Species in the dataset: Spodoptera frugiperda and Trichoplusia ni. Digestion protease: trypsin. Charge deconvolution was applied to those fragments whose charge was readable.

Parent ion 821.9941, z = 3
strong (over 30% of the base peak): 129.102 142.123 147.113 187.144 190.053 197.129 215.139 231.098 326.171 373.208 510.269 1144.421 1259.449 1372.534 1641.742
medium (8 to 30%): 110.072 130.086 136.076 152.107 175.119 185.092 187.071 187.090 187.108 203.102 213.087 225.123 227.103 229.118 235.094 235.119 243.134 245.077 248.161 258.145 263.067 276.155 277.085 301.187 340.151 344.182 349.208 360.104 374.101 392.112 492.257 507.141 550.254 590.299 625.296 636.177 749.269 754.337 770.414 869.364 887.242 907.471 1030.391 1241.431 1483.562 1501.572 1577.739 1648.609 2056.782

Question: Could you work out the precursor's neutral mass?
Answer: Computed: 2462.960 Da. Method: (m/z − 1.00728) × 3.

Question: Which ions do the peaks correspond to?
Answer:
  147.113 y1
  276.155 y2
  373.208 y3
  187.108 y3++
  510.269 y4
  625.296 y5
  754.337 y6
  869.364 y7
  1144.421 y9
  1259.449 y10
  1372.534 y11
  1501.572 y12
  1648.609 y13
  215.139 b2
  344.182 b3
  129.102 y1-H2O
  130.086 y1-NH3
  258.145 y2-H2O
  492.257 y4-H2O
  1241.431 y10-H2O
  1483.562 y12-H2O
  2056.782 y17-CH4SO
  197.129 b2-H2O
  326.171 b3-H2O
  187.144 a2
  203.102 internal TE-CO
  213.087 internal TE-H2O
  225.123 internal EL-H2O
  227.103 internal PE
  229.118 internal LD
  231.098 internal TE
  235.119 internal HP
  243.134 internal EL
  245.077 internal DE
  277.085 internal M(ox)E
  360.104 internal DED
  374.101 internal EDM(ox)-H2O
  392.112 internal EDM(ox)
  507.141 internal DEDM(ox)
  110.072 Imm-H

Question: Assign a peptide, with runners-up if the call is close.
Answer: ITELDEDM(ox)ELDDC(cam)DEDHPEK
Estimated confidence: high